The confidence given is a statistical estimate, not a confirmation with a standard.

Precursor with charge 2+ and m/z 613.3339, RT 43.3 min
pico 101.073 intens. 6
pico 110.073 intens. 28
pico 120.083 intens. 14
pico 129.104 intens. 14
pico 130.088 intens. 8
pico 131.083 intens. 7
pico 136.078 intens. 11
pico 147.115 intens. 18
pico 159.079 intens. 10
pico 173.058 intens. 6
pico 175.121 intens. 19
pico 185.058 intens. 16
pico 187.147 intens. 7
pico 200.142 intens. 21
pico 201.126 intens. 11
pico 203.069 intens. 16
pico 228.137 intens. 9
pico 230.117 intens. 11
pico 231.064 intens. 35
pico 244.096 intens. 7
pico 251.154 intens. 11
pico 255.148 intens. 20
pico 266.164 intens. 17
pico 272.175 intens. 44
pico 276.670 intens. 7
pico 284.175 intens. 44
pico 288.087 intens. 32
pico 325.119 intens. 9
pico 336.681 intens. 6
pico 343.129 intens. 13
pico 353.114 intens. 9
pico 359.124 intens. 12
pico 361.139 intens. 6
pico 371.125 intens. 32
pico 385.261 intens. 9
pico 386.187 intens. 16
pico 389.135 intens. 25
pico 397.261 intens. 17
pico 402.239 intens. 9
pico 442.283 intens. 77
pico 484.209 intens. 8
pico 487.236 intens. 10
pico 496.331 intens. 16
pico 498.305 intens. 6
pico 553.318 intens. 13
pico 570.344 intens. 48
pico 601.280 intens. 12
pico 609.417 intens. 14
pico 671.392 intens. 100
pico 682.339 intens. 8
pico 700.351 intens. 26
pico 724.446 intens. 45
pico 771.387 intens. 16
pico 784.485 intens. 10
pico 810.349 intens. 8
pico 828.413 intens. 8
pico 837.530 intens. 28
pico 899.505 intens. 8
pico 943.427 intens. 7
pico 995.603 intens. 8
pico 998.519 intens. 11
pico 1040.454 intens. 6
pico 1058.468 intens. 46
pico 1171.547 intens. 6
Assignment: DDGTIDIVIHK
Est. probability: 99%
PTMs: none; Theoretical neutral mass: 1224.6350 Da; Precursor error: +14.9 ppm; Explained intensity: 36%; Backbone bonds with an ion: 9 of 10; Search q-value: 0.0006; From protein: Peptidase (CNY62_04245, A0A1D2LLM6); Location: 30-40; Precursor neutral mass: 1224.653 Da; Peptide ends: one end was not made by the enzyme; Order not fixed by the main ion series: none
Fragment annotation:
  147.115 y1
  284.175 y2
  397.261 y3
  496.331 y4
  609.417 y5
  724.446 y6
  837.530 y7
  995.603 y9
  498.305 y9 2+
  231.064 b2
  288.087 b3
  389.135 b4
  129.104 y1-H2O
  130.088 y1-NH3
  266.164 y2-H2O
  371.125 b4-H2O
  484.209 b5-H2O
  203.069 a2
  361.139 a4
  110.073 imm(H)

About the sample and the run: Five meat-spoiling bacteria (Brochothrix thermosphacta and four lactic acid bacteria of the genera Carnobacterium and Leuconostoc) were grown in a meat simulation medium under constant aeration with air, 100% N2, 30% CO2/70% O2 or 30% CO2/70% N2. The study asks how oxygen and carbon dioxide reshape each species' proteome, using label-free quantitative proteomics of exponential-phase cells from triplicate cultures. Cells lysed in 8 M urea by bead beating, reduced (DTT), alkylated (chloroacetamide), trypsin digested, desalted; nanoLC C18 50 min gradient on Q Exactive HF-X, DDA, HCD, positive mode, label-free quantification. Enzyme: trypsin. Spectra were acquired by HCD fragmentation; the instrument was Q Exactive HF-X.